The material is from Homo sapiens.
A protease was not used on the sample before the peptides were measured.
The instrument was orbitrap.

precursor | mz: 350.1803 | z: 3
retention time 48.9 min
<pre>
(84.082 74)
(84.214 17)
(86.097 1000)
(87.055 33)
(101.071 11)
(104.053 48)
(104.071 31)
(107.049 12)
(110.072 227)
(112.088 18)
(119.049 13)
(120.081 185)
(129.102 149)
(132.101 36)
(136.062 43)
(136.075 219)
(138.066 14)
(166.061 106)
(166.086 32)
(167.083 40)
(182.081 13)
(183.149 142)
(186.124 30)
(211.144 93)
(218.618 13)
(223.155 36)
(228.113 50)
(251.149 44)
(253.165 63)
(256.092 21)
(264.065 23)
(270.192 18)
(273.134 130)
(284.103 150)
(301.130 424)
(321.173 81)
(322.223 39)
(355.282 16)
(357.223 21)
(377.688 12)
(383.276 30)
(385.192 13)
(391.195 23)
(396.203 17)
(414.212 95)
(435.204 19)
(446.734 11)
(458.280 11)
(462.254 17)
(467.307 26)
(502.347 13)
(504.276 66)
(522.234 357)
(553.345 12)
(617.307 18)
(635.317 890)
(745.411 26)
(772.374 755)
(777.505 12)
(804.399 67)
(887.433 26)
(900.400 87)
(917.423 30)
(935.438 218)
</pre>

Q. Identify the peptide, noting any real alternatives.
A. LYHMERSL [almost certain, 99%]

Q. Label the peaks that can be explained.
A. 86.097 immonium L/I; 104.053 immonium M; 110.072 immonium H; 112.088 immonium R-NH3; 132.101 y(1); 136.075 immonium Y; 273.134 internal YH-CO; 301.130 internal YH; 357.223 y(3)-H2O; 377.688 y(6)-H2O(2+); 396.203 b(3)-H2O; 414.212 b(3); 504.276 y(4); 617.307 y(5)-H2O; 635.317 y(5); 772.374 y(6); 900.400 b(7)-NH3; 917.423 b(7); 935.438 y(7)

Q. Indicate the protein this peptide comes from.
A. Golgin subfamily A member 8N (GOLGA8N, F8WBI6), residues 149 to 156; it is shared, with other genes numbering 3.